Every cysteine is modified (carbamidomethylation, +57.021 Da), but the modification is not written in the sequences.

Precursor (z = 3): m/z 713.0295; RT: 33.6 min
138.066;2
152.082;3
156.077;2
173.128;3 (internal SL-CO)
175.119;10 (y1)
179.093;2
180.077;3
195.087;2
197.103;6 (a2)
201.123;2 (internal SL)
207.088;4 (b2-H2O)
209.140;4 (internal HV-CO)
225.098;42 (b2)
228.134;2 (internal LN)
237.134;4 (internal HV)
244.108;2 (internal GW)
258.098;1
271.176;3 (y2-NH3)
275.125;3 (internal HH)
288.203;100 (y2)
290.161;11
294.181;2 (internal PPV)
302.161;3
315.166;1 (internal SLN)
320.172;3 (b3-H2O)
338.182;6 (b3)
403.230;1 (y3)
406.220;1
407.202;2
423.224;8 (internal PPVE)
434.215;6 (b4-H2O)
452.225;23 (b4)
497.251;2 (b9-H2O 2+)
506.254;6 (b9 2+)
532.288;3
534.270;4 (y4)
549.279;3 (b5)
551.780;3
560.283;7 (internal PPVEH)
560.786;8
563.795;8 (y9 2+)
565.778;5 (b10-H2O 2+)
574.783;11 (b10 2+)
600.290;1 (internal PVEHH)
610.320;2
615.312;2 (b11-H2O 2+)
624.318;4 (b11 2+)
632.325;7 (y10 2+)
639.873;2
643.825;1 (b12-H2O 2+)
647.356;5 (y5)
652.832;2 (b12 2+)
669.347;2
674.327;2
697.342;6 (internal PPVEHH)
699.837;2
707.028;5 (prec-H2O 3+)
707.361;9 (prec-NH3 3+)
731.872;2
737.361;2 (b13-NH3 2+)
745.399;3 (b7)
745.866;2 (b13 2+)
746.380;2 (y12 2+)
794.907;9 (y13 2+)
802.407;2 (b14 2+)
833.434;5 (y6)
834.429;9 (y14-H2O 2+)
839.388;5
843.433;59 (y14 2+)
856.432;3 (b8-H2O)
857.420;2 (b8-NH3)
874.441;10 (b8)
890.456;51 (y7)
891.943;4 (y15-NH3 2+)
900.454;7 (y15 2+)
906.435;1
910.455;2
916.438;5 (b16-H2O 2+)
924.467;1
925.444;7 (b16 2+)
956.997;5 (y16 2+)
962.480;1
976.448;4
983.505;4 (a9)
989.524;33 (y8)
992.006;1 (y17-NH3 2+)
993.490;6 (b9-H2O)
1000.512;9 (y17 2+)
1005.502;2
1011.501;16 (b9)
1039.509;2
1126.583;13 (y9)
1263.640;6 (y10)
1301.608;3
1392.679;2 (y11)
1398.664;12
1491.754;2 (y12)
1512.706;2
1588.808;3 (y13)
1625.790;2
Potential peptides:
1. HSLNPPVEHHVGWIMDIR (prob. 99%)
Modified residues: none
Chemical formula: C96H145N29O25S
Precursor error: -1.0 ppm
Intensity explained: 87%
Neutral mass: 2136.067 Da

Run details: Proteins were proteolysed with trypsin. MS/MS acquired on Orbitrap Fusion.